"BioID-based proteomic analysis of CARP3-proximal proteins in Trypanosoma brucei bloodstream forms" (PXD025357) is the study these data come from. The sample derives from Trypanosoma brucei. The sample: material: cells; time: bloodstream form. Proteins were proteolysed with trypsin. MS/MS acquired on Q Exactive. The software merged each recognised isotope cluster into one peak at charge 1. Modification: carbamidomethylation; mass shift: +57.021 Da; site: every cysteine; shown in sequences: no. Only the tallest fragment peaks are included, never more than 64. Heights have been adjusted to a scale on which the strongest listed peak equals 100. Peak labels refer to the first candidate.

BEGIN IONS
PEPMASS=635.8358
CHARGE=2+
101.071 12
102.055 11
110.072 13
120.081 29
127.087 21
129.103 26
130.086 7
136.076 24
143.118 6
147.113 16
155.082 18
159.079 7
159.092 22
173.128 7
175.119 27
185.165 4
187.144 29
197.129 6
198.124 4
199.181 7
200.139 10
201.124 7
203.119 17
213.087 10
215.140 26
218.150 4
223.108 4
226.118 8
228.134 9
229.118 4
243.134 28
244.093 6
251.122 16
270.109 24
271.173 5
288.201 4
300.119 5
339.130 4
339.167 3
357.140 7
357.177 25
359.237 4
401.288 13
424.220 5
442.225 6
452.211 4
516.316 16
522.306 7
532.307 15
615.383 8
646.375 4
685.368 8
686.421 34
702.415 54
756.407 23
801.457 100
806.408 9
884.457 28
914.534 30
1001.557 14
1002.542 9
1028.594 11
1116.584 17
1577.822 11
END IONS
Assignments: 175.119 y1 | 288.201 y2 | 401.288 y3 | 516.316 y4 | 615.383 y5 | 686.421 y6 | 801.457 y7 | 914.534 y8 | 1001.557 y9 | 1116.584 y10 | 155.082 b2 | 270.109 b3 | 357.140 b4 | 271.173 y2-NH3 | 339.130 b4-H2O | 452.211 b5-H2O | 127.087 a2 | 300.119 internal PDS
Match: GPDSLDAVDIIR, very high
Formula: C54H91N15O20 | Theoretical neutral mass: 1269.6565 Da | Precursor error: +0.4 ppm | Backbone bonds with an ion: 10 of 11 | Species: Trypanosoma brucei